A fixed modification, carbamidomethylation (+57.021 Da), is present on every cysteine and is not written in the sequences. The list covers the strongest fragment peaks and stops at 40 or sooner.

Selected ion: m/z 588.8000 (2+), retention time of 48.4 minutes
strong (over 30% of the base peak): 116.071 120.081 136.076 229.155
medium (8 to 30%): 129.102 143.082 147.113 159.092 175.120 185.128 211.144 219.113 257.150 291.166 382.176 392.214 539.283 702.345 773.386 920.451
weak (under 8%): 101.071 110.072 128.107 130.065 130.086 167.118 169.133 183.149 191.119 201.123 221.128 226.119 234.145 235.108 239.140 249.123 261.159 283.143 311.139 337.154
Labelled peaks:
147.113 y(1) +K
234.145 y(2) +S
291.166 y(3) +G
392.214 y(4) +T
539.283 y(5) +F
702.345 y(6) +Y
773.386 y(7) +A
920.451 y(8) +F
257.150 b(2) +[+42.0106]-TI
129.102 y(1)-H2O
130.086 y(1)-NH3
239.140 b(2)-H2O
116.071 a(1)
229.155 a(2)
191.119 FA-CO internal
219.113 FA internal
221.128 FT-CO internal
235.108 AY internal
249.123 FT internal
261.159 IF internal
283.143 YF-CO internal
311.139 YF internal
382.176 FAY internal
120.081 imm. F
136.076 imm. Y
Ranking:
  [+42.0106]-TIFAYFTGSK, 0.99
Modifications: acetylation on the N-terminus
Chemical formula: C57H81N11O16
Monoisotopic mass: 1175.5863 Da
Precursor mass error: -0.7 ppm
Matched intensity: 80%
Bonds covered: 8 of 9
From protein: Thioredoxin domain-containing protein 17 (TXNDC17, Q9BRA2)
Position in protein: 26-35
Organism: Homo sapiens
Measured neutral mass: 1175.585 Da

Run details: The sample analysed here came from Homo sapiens. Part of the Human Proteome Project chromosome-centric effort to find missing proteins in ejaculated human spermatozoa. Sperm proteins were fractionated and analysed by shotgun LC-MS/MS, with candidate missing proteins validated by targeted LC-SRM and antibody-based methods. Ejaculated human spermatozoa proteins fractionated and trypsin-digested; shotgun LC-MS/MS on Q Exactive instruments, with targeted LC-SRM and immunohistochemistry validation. Digestion of the proteins employed trypsin. Peptides were fragmented with HCD.